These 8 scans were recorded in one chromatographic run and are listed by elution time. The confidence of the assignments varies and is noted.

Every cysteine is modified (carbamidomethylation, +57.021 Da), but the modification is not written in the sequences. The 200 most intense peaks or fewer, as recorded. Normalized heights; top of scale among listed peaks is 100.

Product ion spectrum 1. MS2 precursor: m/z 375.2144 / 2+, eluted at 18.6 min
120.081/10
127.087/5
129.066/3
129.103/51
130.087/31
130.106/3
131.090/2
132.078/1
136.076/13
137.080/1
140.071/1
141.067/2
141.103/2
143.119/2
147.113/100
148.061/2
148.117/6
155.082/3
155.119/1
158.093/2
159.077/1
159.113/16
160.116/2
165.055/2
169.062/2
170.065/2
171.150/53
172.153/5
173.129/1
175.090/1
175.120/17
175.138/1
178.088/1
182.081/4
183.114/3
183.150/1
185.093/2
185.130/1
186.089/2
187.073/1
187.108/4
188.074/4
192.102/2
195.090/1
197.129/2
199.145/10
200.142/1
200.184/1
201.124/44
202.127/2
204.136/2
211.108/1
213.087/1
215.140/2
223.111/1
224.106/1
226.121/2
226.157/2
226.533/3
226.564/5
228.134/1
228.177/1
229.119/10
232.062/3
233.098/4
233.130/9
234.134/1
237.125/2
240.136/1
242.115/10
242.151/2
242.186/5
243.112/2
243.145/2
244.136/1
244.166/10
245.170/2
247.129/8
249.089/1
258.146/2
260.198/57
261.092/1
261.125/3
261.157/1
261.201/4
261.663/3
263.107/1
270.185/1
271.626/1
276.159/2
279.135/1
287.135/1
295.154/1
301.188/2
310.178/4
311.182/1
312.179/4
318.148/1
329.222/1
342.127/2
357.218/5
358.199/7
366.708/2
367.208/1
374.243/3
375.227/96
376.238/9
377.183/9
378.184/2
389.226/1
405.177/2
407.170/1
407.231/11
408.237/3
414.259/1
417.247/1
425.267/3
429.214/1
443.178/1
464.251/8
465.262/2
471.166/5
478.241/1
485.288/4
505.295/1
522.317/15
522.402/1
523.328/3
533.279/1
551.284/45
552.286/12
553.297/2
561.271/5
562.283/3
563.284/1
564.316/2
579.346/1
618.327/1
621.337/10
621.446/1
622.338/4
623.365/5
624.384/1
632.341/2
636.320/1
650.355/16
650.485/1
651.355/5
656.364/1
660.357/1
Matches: unknown

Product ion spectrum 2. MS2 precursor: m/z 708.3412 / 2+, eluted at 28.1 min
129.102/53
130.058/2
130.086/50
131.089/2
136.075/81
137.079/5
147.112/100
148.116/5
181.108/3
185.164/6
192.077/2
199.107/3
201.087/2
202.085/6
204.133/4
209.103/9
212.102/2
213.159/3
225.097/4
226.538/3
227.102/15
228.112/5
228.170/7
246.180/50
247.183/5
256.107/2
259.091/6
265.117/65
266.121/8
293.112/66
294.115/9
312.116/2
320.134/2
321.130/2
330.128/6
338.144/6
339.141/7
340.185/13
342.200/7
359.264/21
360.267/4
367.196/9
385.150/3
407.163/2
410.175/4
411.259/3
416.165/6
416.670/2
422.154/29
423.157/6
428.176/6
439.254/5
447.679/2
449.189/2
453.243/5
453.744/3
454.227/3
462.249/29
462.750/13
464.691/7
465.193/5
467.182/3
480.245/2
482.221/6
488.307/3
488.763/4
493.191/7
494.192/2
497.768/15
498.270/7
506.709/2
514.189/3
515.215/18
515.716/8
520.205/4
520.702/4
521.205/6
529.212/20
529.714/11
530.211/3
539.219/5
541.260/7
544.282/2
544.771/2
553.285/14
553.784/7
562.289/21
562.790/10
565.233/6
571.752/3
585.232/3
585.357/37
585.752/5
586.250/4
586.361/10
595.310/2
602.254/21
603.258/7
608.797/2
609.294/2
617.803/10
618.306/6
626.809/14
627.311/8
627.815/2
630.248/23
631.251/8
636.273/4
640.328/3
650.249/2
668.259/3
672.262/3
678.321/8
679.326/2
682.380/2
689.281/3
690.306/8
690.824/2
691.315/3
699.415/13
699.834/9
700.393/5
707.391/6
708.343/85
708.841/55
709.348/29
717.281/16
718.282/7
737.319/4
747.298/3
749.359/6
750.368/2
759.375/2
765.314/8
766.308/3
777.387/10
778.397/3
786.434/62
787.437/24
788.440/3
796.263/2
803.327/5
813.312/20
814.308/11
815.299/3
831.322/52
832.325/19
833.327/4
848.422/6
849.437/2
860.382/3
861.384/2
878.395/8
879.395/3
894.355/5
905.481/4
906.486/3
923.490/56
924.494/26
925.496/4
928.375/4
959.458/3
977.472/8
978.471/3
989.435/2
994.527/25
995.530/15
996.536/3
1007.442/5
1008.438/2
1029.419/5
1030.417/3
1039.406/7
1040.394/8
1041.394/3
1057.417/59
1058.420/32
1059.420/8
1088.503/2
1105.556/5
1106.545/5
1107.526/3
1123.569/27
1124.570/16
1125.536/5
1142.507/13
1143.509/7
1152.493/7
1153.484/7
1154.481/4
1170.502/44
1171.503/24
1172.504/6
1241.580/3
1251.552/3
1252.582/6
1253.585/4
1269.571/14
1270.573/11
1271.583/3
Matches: none found

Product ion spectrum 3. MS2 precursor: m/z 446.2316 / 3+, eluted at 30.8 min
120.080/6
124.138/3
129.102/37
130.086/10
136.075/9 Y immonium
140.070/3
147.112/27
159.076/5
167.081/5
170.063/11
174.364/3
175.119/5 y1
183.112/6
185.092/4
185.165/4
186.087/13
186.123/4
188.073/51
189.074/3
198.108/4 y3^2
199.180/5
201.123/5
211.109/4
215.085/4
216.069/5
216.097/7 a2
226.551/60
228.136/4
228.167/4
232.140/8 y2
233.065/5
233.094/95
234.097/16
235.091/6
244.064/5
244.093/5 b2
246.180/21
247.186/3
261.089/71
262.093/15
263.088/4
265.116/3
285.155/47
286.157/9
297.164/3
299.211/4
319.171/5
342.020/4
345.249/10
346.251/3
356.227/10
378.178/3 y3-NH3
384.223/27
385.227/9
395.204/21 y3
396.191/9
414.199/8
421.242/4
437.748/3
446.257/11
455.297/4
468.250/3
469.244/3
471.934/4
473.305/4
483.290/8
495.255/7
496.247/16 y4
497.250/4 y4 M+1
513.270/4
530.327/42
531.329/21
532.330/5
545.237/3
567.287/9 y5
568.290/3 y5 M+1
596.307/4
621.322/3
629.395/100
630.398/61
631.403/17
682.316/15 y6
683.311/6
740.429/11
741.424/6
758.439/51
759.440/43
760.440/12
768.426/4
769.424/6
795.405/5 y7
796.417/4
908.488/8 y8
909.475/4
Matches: {"NEGKLIDATYGR": 0.90}
Formula: C57H93N17O20
Backbone bonds with an ion: 9 of 11
Likely interfering peptide: MEVGQVVK, 2+, precursor 445.24. Ions: 147.11 y1 | 246.18 y2 | 261.09 b2 | 345.25 y3 | 473.31 y4 | 530.33 y5 | 545.24 b5 | 629.40 y6 | 758.44 y7

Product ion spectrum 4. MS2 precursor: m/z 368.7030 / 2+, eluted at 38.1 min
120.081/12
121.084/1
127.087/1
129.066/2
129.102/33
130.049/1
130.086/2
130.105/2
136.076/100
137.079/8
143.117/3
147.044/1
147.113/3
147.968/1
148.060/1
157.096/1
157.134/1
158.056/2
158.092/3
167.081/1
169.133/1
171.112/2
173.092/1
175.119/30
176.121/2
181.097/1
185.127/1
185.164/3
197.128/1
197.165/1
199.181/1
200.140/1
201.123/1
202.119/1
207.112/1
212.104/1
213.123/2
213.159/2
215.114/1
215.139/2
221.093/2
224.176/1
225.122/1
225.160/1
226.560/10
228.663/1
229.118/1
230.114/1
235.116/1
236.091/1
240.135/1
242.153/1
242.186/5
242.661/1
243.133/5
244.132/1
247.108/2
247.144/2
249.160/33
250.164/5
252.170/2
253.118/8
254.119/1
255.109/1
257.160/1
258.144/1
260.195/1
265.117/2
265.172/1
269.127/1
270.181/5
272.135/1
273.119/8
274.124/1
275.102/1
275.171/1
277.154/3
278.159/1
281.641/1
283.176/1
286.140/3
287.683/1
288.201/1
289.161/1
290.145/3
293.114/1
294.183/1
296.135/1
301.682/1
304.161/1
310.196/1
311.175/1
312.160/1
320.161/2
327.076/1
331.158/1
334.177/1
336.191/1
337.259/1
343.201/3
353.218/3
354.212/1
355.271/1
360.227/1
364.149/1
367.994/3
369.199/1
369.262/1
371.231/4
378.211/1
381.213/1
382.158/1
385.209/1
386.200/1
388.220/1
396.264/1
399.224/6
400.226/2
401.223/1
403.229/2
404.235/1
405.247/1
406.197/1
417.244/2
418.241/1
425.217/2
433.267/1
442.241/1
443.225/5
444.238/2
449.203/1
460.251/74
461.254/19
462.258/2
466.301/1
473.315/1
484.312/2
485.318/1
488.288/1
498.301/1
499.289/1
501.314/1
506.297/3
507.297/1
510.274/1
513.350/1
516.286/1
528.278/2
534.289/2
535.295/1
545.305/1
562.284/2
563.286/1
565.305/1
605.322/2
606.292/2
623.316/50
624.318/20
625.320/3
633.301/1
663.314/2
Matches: unknown

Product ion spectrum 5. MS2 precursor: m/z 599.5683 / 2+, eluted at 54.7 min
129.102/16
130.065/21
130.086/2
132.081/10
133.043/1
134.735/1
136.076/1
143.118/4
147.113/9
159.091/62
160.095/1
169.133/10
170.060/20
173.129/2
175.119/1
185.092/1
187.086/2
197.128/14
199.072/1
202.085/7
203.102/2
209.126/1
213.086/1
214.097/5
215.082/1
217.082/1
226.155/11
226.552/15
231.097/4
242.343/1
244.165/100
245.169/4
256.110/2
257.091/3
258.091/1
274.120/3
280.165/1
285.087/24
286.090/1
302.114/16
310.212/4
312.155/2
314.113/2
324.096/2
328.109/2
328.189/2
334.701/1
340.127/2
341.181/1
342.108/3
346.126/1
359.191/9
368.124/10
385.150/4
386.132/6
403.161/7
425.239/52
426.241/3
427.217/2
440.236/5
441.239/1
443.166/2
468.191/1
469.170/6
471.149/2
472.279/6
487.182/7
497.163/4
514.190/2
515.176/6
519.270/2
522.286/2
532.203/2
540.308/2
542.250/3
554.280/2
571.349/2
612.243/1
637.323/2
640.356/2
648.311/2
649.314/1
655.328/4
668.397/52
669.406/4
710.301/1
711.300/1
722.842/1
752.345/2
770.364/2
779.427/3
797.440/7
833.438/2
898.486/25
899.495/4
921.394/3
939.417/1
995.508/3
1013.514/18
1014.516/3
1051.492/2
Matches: no peptide assigned
Seems to contain ions of: WDTEPVIDPK, 2+, precursor 600.30. Ions: 147.11 y1 | 244.17 y2 | 302.11 b2 | 359.19 y3 | 403.16 b3 | 472.28 y4 | 532.20 b4 | 571.35 y5 | 668.40 y6 | 797.44 y7 | 898.49 y8 | 1013.51 y9

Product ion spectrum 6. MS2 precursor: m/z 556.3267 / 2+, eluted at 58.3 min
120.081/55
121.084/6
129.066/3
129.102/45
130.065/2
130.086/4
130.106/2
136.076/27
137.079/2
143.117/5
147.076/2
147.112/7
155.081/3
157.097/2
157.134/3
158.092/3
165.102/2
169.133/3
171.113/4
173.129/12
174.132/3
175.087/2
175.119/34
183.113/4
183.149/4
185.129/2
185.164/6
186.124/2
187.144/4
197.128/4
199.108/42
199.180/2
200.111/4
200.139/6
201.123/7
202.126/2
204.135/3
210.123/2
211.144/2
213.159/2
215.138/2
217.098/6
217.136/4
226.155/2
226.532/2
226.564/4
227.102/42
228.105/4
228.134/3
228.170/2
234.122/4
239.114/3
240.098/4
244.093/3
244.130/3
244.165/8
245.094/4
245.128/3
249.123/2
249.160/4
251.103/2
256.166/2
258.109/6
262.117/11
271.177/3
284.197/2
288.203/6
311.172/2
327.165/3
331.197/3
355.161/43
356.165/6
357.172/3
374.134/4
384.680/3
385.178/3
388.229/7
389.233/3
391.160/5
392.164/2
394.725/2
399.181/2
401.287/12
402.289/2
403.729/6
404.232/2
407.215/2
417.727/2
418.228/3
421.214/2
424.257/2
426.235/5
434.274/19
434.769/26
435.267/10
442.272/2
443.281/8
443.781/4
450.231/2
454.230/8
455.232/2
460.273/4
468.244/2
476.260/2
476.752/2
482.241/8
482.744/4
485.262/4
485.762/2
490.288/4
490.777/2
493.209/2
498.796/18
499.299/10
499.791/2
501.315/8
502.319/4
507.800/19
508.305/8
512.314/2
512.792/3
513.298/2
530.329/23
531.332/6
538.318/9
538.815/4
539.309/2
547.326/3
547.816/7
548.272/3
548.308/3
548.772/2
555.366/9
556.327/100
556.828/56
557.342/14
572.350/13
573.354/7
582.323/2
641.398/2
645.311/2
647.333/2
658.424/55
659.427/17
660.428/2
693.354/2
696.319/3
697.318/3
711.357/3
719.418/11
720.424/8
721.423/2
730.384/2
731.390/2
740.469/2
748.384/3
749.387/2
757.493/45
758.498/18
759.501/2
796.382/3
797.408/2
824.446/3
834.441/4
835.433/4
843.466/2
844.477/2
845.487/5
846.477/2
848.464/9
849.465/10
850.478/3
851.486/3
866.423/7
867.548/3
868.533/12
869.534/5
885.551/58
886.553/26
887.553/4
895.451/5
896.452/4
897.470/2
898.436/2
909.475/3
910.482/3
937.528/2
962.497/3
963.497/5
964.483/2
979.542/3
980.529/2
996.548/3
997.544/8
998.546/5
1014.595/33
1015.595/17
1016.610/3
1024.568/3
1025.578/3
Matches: unassigned

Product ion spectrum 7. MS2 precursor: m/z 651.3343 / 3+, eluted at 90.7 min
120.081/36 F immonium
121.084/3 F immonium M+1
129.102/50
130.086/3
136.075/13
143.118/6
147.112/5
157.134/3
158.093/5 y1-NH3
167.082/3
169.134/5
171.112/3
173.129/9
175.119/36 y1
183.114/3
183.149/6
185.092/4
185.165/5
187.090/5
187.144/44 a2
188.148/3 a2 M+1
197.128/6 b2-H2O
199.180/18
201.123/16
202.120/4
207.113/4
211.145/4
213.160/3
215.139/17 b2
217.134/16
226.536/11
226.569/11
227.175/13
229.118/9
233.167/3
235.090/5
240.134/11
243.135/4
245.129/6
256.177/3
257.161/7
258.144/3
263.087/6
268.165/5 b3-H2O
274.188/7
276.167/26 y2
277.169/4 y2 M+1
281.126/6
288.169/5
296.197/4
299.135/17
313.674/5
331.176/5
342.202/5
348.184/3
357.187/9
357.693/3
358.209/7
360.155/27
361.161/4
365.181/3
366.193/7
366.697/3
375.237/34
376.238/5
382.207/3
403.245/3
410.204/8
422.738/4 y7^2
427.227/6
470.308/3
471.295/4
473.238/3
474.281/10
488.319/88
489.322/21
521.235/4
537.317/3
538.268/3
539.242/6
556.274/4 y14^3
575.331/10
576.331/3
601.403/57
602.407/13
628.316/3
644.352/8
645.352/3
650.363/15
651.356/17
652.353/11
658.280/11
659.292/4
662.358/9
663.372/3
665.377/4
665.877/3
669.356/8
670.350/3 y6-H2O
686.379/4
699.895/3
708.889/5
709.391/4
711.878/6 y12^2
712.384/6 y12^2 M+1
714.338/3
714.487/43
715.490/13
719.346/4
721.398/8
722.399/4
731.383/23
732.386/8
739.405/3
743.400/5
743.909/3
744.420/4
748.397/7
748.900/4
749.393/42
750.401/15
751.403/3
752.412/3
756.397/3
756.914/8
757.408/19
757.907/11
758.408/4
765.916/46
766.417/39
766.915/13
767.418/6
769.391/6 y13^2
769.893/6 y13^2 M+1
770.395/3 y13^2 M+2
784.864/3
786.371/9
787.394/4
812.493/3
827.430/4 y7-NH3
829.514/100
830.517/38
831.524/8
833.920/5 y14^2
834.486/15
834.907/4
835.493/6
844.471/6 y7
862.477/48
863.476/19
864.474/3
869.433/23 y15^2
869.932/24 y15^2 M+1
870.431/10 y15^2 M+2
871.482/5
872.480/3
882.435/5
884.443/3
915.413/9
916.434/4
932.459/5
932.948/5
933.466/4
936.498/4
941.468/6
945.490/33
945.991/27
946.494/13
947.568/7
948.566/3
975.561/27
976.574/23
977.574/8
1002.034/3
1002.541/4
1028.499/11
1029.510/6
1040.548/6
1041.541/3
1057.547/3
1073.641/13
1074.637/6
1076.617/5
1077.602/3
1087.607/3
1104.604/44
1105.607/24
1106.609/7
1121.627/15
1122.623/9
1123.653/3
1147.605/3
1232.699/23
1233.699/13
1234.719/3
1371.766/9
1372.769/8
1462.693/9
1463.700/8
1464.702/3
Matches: {"TIAEDLGNFFRVPTDTR": 0.90}
Formula: C86H134N24O28
Backbone bonds with an ion: 7 of 16

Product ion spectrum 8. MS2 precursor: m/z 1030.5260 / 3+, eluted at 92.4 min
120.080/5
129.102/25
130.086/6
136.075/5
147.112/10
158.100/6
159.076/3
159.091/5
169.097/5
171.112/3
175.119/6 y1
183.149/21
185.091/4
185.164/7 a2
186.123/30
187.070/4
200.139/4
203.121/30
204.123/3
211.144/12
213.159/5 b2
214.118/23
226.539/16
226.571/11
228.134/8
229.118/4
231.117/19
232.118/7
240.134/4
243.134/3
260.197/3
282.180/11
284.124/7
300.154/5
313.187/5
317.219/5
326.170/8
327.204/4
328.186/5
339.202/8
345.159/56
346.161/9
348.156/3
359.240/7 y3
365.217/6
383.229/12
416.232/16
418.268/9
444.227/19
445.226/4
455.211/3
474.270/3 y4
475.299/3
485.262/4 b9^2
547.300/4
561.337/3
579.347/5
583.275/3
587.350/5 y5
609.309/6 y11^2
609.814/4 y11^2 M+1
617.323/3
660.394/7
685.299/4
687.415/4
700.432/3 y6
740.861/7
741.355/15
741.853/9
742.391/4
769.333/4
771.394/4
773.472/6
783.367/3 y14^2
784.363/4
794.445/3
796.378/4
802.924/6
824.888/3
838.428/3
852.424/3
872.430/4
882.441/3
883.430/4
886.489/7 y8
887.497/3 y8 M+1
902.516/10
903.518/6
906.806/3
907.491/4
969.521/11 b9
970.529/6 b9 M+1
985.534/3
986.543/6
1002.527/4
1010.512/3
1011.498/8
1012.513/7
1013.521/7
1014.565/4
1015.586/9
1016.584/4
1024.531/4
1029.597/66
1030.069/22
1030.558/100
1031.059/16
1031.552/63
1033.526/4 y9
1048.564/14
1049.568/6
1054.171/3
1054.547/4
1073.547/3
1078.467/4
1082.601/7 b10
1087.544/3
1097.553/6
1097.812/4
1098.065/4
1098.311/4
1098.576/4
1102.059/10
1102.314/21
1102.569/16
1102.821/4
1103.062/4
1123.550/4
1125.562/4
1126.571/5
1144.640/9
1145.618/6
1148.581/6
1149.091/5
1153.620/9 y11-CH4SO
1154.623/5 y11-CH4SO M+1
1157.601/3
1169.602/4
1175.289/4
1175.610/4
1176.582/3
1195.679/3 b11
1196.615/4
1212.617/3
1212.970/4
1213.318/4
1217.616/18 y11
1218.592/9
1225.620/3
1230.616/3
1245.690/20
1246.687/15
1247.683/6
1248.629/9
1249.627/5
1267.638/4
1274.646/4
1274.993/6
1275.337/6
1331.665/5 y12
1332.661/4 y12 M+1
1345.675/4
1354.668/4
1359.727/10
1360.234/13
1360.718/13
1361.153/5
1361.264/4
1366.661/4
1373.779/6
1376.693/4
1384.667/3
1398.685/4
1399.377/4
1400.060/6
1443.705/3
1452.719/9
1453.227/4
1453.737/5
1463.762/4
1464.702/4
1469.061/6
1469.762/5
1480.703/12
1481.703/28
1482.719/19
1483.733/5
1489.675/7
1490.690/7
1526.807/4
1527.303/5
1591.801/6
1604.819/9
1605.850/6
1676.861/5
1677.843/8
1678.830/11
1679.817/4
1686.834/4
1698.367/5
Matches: {"VLKDLGVDEIISGGQSM[Oxidation]NPSM[Oxidation]ADILDAIR": 0.85}
Formula: C130H221N35O47S2
Backbone bonds with an ion: 14 of 28

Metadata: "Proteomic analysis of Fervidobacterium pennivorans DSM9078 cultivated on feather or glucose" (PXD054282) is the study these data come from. The sample under study is from Fervidobacterium pennivorans DSM 9078. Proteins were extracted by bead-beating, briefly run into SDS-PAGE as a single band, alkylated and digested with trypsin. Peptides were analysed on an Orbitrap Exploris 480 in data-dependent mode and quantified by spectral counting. Proteolysis: trypsin. The measurements were made on Orbitrap Exploris 480.